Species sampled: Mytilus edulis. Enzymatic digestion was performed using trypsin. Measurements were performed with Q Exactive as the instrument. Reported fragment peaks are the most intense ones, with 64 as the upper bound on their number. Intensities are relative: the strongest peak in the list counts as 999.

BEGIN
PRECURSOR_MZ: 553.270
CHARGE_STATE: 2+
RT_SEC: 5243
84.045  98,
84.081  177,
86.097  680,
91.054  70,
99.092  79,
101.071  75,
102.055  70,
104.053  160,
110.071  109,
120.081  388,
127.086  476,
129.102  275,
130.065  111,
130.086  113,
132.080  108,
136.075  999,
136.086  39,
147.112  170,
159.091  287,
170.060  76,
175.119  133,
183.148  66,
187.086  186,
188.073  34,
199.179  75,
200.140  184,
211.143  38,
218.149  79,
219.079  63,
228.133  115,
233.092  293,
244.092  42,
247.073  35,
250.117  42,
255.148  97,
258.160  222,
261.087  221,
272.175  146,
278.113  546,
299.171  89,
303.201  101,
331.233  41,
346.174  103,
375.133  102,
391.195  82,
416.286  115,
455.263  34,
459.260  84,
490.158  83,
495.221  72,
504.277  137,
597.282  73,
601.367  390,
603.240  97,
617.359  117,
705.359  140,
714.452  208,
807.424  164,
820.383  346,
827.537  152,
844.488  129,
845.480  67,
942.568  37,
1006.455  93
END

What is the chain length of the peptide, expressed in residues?
Number of residues: 9.

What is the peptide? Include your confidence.
VWDMENLAK
P(correct): 99%

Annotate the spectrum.
147.112 -> y1; 218.149 -> y2; 331.233 -> y3; 705.359 -> y6; 820.383 -> y7; 1006.455 -> y8; 129.102 -> y1-H2O; 130.086 -> y1-NH3; 200.140 -> y2-H2O; 495.221 -> y8-NH3++; 258.160 -> a2; 299.171 -> internal NLA; 375.133 -> internal MEN; 490.158 -> internal DMEN; 84.045 -> E-H2O immonium; 84.081 -> K-NH3 immonium; 86.097 -> L/I immonium; 102.055 -> E immonium; 104.053 -> M immonium; 159.091 -> W immonium
Another precursor seems to contribute: YNLIGQLGVK/2 at m/z 552.82, with 278.113 -> b2; 303.201 -> y3; 391.195 -> b3; 416.286 -> y4; 504.277 -> b4; 601.367 -> y6; 714.452 -> y7; 827.537 -> y8